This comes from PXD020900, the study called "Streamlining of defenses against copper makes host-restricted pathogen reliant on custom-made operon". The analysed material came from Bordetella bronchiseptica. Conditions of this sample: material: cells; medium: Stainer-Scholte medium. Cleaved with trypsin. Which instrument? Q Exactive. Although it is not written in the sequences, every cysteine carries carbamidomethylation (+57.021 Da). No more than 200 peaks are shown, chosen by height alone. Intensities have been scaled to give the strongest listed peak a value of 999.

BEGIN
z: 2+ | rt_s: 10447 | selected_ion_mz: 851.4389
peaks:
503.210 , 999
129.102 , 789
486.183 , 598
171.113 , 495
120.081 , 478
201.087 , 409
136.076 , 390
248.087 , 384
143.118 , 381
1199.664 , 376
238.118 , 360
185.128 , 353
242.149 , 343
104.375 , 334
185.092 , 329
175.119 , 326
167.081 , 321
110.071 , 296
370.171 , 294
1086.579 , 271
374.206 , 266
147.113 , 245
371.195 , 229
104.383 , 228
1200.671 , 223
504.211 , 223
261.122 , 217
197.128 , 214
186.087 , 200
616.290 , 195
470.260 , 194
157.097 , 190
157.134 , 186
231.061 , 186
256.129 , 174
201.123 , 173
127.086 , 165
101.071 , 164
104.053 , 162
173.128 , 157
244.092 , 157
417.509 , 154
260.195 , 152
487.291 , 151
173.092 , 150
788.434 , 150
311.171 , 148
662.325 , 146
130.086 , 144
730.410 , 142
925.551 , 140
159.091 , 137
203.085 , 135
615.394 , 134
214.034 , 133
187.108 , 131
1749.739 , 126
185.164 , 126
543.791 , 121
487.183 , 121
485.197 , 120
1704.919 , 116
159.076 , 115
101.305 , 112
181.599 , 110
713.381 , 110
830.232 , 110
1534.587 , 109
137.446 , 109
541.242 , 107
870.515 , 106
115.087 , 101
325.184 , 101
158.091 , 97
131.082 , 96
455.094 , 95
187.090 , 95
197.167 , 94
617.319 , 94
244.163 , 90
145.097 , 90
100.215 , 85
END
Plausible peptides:
1) GLAEVDKPYILPSAND | 0.99
Formula: C76H120N18O26
Theoretical neutral mass: 1700.8621 Da
Cleavages seen: 8 of 15
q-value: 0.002
Peptide ends: one end was not made by the enzyme
Interpreted peaks: 136.076 (imm(Y)), 143.118 (a2+), 171.113 (b2+), 231.061 (y2-NH3+), 238.118 (int PSA-H2O), 242.149 (b3+), 248.087 (y2+), 256.129 (int PSA), 370.171 (int PSAN), 371.195 (b4+), 374.206 (int PYI), 470.260 (b5+), 485.197 (y5-H2O+), 486.183 (y5-NH3+), 487.183 (y5-NH3+ 13C), 487.291 (int PYIL), 503.210 (y5+), 504.211 (y5+ 13C), 543.791 (b10++), 616.290 (y6+), 713.381 (b7+), 1086.579 (b10+), 1199.664 (b11+), 1200.671 (b11+ 13C)